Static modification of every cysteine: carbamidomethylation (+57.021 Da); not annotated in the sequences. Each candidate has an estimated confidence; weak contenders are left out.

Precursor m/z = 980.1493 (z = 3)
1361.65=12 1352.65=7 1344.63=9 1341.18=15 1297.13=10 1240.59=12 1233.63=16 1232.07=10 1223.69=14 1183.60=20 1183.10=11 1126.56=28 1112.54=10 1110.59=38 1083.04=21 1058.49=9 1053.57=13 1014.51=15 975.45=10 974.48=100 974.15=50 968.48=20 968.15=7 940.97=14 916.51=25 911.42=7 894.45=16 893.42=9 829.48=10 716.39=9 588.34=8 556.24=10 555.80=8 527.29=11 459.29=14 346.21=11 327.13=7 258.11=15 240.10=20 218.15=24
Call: EQSQTLSHFSAQNEQLGHSLQELQAK
Confidence: 99%
Other possibilities: none in contention
Mods: none | Precursor mass error: +1.5 ppm | Cleavages seen: 18 of 25 | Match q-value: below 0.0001 | Protein's organism: Photorhabdus laumondii | Order not shown by the fragments: E1-Q2, S3-Q4, S10-Q12, N13-Q15, A25-K26
Peaks accounted for: {"y2": 218.15, "b2-H2O": 240.10, "b2": 258.11, "b3-H2O": 327.13, "y3": 346.21, "y4": 459.29, "y9^2+": 527.29, "y10^2+": 555.80, "b5-H2O": 556.24, "y5": 588.34, "y6": 716.39, "y7": 829.48, "b8-H2O": 893.42, "y24^3+": 894.45, "b8": 911.42, "y8": 916.51, "y17^2+": 940.97, "parent-H2O^3+": 974.15, "parent-NH3^3+": 974.48, "y18^2+": 1014.51, "y9": 1053.57, "b9": 1058.49, "y19^2+": 1083.04, "y10": 1110.59, "y20^2+": 1126.56, "y21^2+": 1183.10, "y21^2+ iso1": 1183.60, "y11": 1223.69, "b22-NH3^2+": 1232.07, "y22^2+": 1233.63, "b22^2+": 1240.59, "b23^2+": 1297.13, "y24^2+": 1341.18, "b12": 1344.63}

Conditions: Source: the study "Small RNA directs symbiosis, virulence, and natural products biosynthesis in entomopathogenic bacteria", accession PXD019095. The sample originates from Photorhabdus laumondii. Cell pellets lysed in deoxycholate buffer, reduced with TCEP, alkylated with chloroacetamide, trypsin digested, desalted on C18 spin columns; nanoLC C18 30 min gradient on Q Exactive Plus, label-free quantification. Enzymatic digestion was performed using trypsin.